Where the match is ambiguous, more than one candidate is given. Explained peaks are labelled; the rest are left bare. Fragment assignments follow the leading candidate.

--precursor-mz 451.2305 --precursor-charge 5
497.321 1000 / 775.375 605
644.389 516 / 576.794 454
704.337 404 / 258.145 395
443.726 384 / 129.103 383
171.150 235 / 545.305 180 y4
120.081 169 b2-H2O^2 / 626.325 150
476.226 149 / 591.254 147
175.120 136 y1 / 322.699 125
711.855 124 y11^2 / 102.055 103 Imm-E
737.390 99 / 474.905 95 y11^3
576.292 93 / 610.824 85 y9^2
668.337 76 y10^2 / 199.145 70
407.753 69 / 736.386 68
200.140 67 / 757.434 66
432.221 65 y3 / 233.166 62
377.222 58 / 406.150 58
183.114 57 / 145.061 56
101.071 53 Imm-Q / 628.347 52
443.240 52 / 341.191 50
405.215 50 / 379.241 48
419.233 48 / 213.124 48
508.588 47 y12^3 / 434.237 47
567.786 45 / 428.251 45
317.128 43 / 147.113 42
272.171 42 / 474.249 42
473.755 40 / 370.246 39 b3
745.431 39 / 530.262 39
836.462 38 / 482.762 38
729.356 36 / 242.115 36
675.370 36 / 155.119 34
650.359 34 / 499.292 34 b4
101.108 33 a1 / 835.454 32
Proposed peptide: KQIEETTSDFDREKLQER
Estimated probability: 90%
Modified residues: none
Share of listed intensity explained: 15%
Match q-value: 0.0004
Precursor neutral mass: 2251.116 Da
Residues whose order the peaks leave open: K1-I3, E5-T6, F10-K14, Q16-E17
Further peaks fit a co-eluting peptide: SGLFPRPK/2 at m/z 451.27, with b2 145.061, y1 147.113, b3 258.145, b4 405.215, y4 497.321, y5 644.389

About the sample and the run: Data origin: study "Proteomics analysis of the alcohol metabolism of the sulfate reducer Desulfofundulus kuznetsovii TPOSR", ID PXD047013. Species sampled: Desulfofundulus sp. TPOSR. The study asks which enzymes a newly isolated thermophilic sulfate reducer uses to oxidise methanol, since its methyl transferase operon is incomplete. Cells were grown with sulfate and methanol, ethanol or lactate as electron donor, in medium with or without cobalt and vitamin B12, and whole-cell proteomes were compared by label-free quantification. Conditions of this sample: strain: TPOSR (DSM 110707); genome: GCF_011393055.1; material: cells; treatment: lactate (20 mM) as electron donor; time: mid-exponential phase. Proteolysis was carried out with trypsin. Mass spectrometer: Orbitrap Exploris 480. Fragmentation method: HCD.